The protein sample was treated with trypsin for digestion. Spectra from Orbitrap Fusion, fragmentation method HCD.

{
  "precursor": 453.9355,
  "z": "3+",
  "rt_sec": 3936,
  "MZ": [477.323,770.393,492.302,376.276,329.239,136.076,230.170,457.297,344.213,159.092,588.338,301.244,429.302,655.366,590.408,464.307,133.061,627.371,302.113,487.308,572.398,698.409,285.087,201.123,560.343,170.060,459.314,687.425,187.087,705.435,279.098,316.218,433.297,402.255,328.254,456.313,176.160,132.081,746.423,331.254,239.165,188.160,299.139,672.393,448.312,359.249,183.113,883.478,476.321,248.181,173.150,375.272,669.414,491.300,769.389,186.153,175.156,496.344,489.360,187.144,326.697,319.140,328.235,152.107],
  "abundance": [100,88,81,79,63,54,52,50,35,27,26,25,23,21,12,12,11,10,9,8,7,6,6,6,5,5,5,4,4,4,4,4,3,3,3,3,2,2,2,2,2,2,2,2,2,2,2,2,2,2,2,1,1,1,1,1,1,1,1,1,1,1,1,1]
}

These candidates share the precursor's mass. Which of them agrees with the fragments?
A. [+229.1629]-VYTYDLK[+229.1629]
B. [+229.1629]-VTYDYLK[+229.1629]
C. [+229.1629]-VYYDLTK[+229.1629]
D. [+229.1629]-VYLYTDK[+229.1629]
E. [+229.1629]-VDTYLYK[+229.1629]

Selected: C, [+229.1629]-VYYDLTK[+229.1629]. How many b and y ions does each candidate match? 4 for A, 3 for B, 10 for C, 4 for D and 2 for E.

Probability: 98%
Marked peaks: [(136.076, "imm(Y)"), (230.170, "cleaved tag"), (239.165, "y2++"), (279.098, "internal YD"), (301.244, "a1"), (329.239, "b1"), (344.213, "y4-H2O++"), (359.249, "y1-NH3"), (376.276, "y1"), (459.314, "y2-H2O"), (464.307, "a2"), (477.323, "y2"), (492.302, "b2"), (572.398, "y3-H2O"), (590.408, "y3"), (627.371, "a3"), (655.366, "b3"), (687.425, "y4-H2O"), (705.435, "y4"), (770.393, "b4"), (883.478, "b5")]